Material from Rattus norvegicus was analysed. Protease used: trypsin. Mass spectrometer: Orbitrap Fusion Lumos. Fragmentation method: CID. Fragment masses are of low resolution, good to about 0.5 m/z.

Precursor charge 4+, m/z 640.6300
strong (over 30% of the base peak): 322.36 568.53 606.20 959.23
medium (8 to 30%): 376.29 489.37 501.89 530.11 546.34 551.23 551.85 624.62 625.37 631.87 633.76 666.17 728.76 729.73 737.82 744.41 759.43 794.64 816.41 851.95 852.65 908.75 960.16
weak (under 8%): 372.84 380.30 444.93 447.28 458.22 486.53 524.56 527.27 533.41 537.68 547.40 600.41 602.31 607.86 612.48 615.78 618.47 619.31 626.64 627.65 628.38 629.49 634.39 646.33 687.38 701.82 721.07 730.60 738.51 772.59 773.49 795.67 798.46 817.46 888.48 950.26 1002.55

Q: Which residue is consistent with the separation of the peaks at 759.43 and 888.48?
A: With a residue mass of 129.04, glutamate (E) matches the gap of 129.05.

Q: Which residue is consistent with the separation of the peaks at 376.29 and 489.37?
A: The separation is 113.08, consistent with leucine or isoleucine (L/I) at residue mass 113.08.

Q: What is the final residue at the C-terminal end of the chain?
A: K, that is, lysine.

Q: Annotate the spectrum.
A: 376.29 y1+ +K(+229.16) | 489.37 y2+ +L | 546.34 y3+ +G | 322.36 y4++ +P | 744.41 y5+ +T | 533.41 b3+ +(+229.16)-ATM | 646.33 b4+ +L | 759.43 b5+ +I | 888.48 b6+ +E | 1002.55 b7+ +N | 501.89 b7++ | 551.23 b8++ +V | 794.64 b10++ +EK(+229.16) | 851.95 b11++ +D | 908.75 b12++ +L | 959.23 b13++ +T | 625.37 y4-H2O+ | 628.38 b4-H2O+ | 547.40 y3+ iso1

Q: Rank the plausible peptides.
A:
1) (+229.16)-ATMLIENVEK(+229.16)DLTPGLK(+229.16)	99%

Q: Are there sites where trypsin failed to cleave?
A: 1 left uncut: after K10.

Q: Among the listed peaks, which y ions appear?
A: y1, y2, y3, y4 and y5.

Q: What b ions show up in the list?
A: b3, b4, b5, b6, b7, b8, b10, b11, b12 and b13.